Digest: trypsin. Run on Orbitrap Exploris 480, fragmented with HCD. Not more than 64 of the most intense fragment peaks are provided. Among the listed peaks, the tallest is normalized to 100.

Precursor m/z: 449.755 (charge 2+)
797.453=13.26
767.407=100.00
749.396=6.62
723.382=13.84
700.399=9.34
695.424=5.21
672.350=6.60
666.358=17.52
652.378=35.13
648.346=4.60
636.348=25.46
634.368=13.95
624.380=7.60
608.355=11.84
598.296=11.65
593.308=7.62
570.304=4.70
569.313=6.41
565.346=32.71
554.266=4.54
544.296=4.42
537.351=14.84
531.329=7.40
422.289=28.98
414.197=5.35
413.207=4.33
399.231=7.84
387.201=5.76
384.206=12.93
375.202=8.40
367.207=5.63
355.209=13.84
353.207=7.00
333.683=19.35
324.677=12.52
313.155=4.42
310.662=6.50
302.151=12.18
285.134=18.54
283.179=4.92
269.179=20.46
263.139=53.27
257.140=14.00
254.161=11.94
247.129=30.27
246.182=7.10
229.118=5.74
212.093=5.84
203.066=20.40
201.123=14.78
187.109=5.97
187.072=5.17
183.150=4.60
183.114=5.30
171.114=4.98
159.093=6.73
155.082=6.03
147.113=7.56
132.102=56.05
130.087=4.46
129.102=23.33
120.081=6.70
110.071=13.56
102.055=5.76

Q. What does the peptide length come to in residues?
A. 8 amino acid residues.

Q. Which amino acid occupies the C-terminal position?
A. Leucine or isoleucine, written L/I.

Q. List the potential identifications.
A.
* TPRPISDL | firm, 99%

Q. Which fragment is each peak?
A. 132.102 y1, 171.114 a2, 183.114 int(IS-H2O), 201.123 int(IS), 203.066 int(SD), 229.118 y2-H2O, 247.129 y2, 254.161 int(PR), 283.179 b5^2, 355.209 b3, 375.202 b7-H2O^2, 384.206 b7^2, 399.231 y7^2, 537.351 a5, 544.296 y5, 565.346 b5, 624.380 a6, 634.368 b6-H2O, 652.378 b6, 666.358 int(PRPISD), 700.399 y6, 749.396 b7-H2O, 767.407 b7, 797.453 y7

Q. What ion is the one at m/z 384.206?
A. m/z 384.206 = b7^2; the first 7 residues (TPRPISD), charge 2+.

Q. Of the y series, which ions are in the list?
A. y1, y2, y5, y6 and y7.

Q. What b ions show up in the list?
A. b3, b5, b6 and b7.